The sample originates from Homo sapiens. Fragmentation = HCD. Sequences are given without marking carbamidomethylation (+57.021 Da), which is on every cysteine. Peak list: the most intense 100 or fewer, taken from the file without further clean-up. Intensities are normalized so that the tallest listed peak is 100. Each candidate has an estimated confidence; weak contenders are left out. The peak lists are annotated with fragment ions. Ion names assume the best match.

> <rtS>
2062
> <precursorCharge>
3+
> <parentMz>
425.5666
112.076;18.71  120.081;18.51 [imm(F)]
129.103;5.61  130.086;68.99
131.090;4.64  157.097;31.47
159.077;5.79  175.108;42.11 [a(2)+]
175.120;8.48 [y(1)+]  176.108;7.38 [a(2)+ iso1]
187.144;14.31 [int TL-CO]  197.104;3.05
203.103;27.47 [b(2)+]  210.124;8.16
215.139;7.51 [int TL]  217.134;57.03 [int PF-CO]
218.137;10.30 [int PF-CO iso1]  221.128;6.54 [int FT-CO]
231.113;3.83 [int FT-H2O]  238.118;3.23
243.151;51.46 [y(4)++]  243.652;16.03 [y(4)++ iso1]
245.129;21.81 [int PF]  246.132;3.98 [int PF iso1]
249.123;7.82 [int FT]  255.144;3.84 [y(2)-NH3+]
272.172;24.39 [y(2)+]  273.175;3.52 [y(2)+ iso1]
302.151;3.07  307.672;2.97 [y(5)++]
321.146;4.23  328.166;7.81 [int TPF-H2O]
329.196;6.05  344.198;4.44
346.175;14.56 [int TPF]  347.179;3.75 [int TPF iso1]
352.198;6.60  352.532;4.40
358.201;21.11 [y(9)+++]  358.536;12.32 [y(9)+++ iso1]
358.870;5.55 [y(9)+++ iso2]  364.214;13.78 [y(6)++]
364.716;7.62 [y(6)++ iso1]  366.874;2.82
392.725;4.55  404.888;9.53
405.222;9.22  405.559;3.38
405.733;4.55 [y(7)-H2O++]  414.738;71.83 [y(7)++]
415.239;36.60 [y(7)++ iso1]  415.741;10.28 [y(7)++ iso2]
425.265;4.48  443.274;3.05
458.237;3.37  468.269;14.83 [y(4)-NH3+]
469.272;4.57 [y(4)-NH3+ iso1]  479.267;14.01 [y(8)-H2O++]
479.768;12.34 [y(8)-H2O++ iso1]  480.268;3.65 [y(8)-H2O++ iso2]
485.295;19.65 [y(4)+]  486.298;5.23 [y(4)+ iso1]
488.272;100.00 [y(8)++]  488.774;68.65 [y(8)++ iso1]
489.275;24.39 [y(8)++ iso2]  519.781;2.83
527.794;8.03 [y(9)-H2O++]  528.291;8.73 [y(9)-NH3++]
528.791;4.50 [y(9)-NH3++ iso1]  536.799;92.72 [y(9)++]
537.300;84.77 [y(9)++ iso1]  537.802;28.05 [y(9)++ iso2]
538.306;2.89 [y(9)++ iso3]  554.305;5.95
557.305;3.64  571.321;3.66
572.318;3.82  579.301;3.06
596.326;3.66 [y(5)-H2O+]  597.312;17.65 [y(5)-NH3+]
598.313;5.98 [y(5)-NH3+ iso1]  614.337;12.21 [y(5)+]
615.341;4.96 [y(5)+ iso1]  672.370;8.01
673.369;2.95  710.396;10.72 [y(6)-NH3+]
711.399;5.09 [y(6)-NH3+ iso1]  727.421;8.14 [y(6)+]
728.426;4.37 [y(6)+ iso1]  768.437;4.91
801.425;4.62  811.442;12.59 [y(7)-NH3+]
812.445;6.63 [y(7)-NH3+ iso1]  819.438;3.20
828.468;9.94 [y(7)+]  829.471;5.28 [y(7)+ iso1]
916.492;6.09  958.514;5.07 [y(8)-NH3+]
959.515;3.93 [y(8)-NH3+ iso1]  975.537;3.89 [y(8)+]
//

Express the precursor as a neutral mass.
The neutral mass is 1273.678 Da, from (m/z − 1.00728) × 3.

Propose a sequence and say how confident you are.
TTPFTLEGRPR
Probability: 99%